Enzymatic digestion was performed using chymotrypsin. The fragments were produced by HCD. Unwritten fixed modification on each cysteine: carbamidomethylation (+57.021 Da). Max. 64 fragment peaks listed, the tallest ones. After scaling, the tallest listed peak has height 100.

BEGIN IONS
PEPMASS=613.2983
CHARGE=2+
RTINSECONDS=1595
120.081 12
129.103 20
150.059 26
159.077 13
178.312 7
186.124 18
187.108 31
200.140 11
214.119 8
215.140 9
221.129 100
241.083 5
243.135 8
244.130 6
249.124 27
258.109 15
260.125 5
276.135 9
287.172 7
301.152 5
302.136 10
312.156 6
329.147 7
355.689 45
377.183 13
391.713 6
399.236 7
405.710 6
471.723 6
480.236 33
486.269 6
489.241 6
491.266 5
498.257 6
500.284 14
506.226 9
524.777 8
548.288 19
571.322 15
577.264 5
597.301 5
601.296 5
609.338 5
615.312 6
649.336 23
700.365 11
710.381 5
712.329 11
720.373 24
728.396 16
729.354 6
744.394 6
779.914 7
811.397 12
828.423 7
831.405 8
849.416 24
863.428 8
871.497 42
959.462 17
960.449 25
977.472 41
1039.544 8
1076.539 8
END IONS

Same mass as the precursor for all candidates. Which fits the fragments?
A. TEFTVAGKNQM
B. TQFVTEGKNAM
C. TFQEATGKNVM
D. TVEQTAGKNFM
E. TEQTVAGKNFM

TFQEATGKNVM, candidate C. Looking at matched b and y ions, we get 3 for A, 4 for B, 14 for C, 2 for D and 3 for E.

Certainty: 99%
Marked peaks: 150.06 (y1), 491.27 (y4), 548.29 (y5), 649.34 (y6), 720.37 (y7), 849.42 (y8), 249.12 (b2), 377.18 (b3), 506.23 (b4), 577.26 (b5), 863.43 (b8), 977.47 (b9), 489.24 (b9++), 1076.54 (b10), 831.41 (y8-H2O), 959.46 (b9-H2O), 960.45 (b9-NH3), 480.24 (b9-H2O++), 221.13 (a2), 159.08 (int. TG), 186.12 (int. GK), 214.12 (int. NV), 258.11 (int. QE), 276.14 (int. FQ), 287.17 (int. TGK), 302.14 (int. EAT), 329.15 (int. QEA), 399.24 (int. GKNV), 120.08 (imm F)